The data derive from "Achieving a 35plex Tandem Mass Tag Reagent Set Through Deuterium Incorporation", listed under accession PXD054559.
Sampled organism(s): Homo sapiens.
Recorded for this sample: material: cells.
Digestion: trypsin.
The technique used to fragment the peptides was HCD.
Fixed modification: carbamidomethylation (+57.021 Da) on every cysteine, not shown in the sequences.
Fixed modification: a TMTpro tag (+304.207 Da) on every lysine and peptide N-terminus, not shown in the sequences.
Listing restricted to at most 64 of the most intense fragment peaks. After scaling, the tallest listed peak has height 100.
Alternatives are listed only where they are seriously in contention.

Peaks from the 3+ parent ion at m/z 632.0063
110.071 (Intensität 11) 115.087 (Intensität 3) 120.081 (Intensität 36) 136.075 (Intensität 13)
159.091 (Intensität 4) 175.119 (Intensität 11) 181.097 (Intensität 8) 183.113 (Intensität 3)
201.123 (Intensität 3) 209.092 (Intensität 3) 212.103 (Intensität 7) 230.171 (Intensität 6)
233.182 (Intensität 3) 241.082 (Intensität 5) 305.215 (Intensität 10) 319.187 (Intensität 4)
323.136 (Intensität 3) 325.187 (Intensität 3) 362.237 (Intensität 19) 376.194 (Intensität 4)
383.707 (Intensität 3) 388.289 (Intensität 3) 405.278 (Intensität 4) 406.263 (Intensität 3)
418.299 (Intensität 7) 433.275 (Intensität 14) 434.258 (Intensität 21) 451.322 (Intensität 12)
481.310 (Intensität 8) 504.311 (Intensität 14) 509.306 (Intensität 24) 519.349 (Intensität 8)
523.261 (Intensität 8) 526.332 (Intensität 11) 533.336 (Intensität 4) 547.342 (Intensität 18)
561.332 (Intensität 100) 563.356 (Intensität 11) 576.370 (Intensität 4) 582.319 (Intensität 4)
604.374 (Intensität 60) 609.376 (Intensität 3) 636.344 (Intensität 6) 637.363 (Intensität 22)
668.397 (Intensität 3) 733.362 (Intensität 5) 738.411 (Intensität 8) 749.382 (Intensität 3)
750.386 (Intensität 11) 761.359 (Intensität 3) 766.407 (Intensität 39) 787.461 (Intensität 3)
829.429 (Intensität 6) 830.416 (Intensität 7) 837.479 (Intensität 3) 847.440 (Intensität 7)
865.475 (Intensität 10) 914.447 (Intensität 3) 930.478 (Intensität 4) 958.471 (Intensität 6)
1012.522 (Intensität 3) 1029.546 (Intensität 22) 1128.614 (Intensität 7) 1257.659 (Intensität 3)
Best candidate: GFQEVVT(-h2o)PNIFNSR [probable]
Molecular formula: C80[13C]7H133N21[15N]2O24
Precursor mass error: -5.2 ppm
Cleavages seen: 12 of 13
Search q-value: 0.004
Taxon: Homo sapiens
Measured neutral mass: 1892.997 Da
Stretches of unproven order: N12-S13
Fragment matches: y1 +R 175.119, y3 +NS 376.194, y4 +F 523.261, y5 +I 636.344, y6 +N 750.386, y7 +P 847.440, y8 +T(-h2o) 930.478, y9 +V 1029.546, y10 +V 1128.614, y11 +E 1257.659, b1 +G 362.237, b2 +F 509.306, b3 +Q 637.363, b4 +E 766.407, b5 +V 865.475, y6-NH3 733.362, y7-H2O 829.429, y7-NH3 830.416, y9-NH3 1012.522, b4-NH3 749.382, a2 481.310, a4 738.411, a5 837.479, PNI internal 325.187, immonium F 120.081, whole tag 305.215